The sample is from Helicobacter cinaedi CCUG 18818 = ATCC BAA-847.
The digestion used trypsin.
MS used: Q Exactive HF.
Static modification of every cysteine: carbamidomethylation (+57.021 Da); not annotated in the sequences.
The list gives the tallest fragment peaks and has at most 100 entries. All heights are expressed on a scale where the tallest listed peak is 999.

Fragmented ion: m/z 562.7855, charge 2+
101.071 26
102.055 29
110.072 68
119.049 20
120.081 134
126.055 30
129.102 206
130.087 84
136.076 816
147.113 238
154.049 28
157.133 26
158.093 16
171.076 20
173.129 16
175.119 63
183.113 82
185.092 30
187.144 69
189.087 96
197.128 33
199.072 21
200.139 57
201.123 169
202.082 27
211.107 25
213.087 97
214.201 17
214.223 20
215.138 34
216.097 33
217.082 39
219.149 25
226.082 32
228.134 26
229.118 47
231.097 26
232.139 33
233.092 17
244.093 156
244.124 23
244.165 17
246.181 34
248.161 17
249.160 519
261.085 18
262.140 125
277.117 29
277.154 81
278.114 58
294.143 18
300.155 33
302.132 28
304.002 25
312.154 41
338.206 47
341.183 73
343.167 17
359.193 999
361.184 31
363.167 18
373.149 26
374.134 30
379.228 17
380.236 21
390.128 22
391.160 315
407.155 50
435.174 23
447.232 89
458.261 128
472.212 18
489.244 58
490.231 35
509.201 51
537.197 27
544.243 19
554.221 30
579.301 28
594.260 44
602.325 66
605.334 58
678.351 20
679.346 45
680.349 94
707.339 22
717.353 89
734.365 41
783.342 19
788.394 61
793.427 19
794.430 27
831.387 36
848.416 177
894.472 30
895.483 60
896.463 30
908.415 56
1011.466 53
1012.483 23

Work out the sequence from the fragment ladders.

A neutral mass of 1123.556 Da follows from the precursor at m/z 562.7855 with charge 2+.

The y series goes from the C-terminus, and its starting value is water plus a proton (19.018):
y1 147.113: +128.095 = K
y2 262.140: +115.027 = D
y3 359.193: +97.053 = P
y4 458.261: +99.068 = V
y5 605.334: +147.073 = F
y6 734.365: +129.031 = E
y7 848.416: +114.051 = N
y8 1011.466: +163.050 = Y
From the final y ion to the whole peptide (MH+): 113.10 = L/I

The sequence assigned to this spectrum is LYNEFVPDK, and its computed mass is 1123.555 Da. Note that the steps do not separate L from I.

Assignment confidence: 99%
Peak labels: 102.055 [Imm-E], 120.081 [Imm-F], 129.102 [y1-H2O], 130.087 [y1-NH3], 136.076 [Imm-Y], 147.113 [y1], 185.092 [int PD-CO], 197.128 [int VP], 213.087 [int PD], 216.097 [int NE-CO], 226.082 [int NE-H2O], 244.093 [int NE], 249.160 [a2], 262.140 [y2], 277.117 [int EF], 277.154 [b2], 278.114 [int YN], 312.154 [int VPD], 341.183 [y3-H2O], 359.193 [y3], 373.149 [int NEF-H2O], 391.160 [int NEF], 407.155 [int YNE], 458.261 [y4], 490.231 [int NEFV], 554.221 [int YNEF], 605.334 [y5], 717.353 [y6-NH3], 734.365 [y6], 831.387 [y7-NH3], 848.416 [y7], 1011.466 [y8]